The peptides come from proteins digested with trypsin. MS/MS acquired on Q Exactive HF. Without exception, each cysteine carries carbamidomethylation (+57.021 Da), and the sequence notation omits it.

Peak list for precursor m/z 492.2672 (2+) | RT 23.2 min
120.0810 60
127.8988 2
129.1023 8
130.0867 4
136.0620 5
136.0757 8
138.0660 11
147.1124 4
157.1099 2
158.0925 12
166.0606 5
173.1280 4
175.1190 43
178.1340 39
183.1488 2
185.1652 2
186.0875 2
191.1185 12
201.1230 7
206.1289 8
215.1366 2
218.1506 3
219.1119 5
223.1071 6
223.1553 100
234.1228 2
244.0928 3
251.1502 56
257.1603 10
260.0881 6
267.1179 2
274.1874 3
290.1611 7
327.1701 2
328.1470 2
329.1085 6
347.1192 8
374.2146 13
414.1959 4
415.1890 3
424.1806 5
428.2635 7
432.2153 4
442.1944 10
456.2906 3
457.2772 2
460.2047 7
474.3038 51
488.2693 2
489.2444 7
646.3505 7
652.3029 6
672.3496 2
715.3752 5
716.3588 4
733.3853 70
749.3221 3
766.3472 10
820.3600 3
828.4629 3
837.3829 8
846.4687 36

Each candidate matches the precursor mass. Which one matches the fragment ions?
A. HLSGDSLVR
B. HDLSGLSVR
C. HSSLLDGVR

HLSGDSLVR, choice A. Compare the matched b and y ions: 7 for A, 4 for B and 4 for C.

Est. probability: 99%
Peak identities: 175.12: y1, 274.19: y2, 474.30: y4, 646.35: y6, 733.39: y7, 846.47: y8, 251.15: b2, 157.11: y1-H2O, 158.09: y1-NH3, 257.16: y2-NH3, 456.29: y4-H2O, 457.28: y4-NH3, 715.38: y7-H2O, 716.36: y7-NH3, 828.46: y8-H2O, 223.16: a2, 173.13: internal LS-CO, 201.12: internal LS, 260.09: internal SGD, 347.12: internal SGDS